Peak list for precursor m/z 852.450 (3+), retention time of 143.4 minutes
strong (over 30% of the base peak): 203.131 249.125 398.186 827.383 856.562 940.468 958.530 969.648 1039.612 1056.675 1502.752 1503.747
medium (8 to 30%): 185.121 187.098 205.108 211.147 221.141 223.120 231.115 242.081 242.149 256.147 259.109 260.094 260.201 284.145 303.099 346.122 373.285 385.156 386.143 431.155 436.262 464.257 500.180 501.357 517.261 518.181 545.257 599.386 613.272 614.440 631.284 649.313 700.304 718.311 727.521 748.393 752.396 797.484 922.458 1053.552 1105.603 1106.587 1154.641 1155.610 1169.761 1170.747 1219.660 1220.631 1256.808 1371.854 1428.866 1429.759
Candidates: {"EPVGVC(cam)GQIIPWNFPLVMQGWK": "probable, 90%"}
Modified residues: carbamidomethylation on C6 | Theoretical neutral mass: 2554.2865 Da | Bonds covered: 6 of 21 | From protein: Aldehyde dehydrogenase X, mitochondrial (ALDH1B1, P30837) | Position in protein: 174-195 | Species: Homo sapiens | Observed mass: 2554.328 Da | Peptide ends: one end was not made by the enzyme | Residues the ladder does not order: E1-Q8, P11-N13, P15-L16, V17-K22
Ion assignments:
mz,ion
187.098,y(3)-17^2
346.122,int C(cam)GQ
398.186,int PWN
464.257,b(5)-18
545.257,int PWNF
748.393,y(6)
827.383,b(8)
922.458,b(9)-18
940.468,b(9)
958.530,y(8)
1053.552,b(10)
1105.603,y(9)

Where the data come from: organism=Homo sapiens. Recorded for this sample: strain: HK-2; material: cells; treatment: sodium oxalate. The peptides come from proteins digested with trypsin. Peptides were fragmented with HCD and the spectra were recorded on Q Exactive.